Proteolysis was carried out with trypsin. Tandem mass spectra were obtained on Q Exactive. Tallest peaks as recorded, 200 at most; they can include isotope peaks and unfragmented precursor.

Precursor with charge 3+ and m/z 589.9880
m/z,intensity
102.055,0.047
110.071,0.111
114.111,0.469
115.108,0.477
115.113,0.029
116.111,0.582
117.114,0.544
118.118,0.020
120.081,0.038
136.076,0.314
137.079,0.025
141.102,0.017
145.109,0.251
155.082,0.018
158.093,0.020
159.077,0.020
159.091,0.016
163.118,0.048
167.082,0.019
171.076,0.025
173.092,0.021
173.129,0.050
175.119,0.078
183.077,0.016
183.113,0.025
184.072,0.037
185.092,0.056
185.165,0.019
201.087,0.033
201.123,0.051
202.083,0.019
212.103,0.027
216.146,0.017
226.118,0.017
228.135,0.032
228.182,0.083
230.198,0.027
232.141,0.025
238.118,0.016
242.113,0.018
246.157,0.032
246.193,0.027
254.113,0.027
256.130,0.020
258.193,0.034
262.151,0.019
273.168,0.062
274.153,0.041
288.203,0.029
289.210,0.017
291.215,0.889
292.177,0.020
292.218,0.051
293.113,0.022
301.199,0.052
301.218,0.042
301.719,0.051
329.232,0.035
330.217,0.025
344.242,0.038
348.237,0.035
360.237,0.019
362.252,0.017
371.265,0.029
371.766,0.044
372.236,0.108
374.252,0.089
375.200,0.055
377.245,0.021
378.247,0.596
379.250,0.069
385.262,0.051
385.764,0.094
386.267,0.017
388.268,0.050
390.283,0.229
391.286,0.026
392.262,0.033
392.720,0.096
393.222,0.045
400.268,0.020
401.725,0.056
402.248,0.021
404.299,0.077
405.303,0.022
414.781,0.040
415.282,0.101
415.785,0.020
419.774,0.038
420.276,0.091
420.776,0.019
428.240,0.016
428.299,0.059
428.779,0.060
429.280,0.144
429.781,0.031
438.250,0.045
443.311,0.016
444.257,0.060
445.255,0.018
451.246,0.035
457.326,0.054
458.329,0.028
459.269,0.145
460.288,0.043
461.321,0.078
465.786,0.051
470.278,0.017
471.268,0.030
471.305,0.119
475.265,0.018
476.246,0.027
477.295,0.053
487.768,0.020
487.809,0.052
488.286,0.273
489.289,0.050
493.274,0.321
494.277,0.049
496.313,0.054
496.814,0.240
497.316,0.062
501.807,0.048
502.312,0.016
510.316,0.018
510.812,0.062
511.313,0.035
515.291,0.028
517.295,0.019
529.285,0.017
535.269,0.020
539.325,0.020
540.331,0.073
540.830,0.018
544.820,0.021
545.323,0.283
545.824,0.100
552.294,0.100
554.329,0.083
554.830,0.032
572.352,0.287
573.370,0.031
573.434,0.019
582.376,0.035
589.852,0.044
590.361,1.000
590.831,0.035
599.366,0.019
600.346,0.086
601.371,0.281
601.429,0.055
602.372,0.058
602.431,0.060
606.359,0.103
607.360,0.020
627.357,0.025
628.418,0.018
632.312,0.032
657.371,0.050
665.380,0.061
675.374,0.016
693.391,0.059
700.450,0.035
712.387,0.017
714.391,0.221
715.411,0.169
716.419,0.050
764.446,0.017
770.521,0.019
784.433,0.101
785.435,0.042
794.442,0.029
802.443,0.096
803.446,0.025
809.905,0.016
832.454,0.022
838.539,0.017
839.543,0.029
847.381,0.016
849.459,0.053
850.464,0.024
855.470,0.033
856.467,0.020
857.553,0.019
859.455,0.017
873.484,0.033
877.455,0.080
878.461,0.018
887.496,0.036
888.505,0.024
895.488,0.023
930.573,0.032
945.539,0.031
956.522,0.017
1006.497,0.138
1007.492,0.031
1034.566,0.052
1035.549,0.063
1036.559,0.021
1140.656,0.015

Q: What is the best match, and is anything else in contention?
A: [iTRAQ4plex]-ETLLNSATTSLN[Deamidated]SK[iTRAQ4plex]
Probability correct: 99%
Runners-up: none in contention

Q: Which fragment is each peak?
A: 102.055 immonium E, 114.111 tag reporter, 115.108 tag reporter, 115.113 tag reporter, 116.111 tag reporter, 117.114 tag reporter, 118.118 tag reporter+i, 145.109 whole tag, 246.157 a1, 274.153 b1, 291.215 y1, 292.218 y1+i, 360.237 y2-H2O, 375.200 b2, 378.247 y2, 379.250 y2+i, 460.288 a3, 470.278 b3-H2O, 475.265 y3-H2O, 476.246 y3-NH3, 488.286 b3, 489.289 b3+i, 493.274 y3, 494.277 y3+i, 573.370 a4, 601.371 b4, 602.372 b4+i, 606.359 y4, 607.360 y4+i, 675.374 y5-H2O, 693.391 y5, 715.411 b5, 716.419 b5+i, 784.433 b6-H2O, 785.435 b6-H2O+i, 794.442 y6, 802.443 b6, 803.446 b6+i, 855.470 b7-H2O, 856.467 b7-H2O+i, 873.484 b7, 895.488 y7, 956.522 b8-H2O, 1035.549 y9-H2O, 1036.559 y9-H2O+i

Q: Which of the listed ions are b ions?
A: b1, b2, b3, b4, b5, b6 and b7.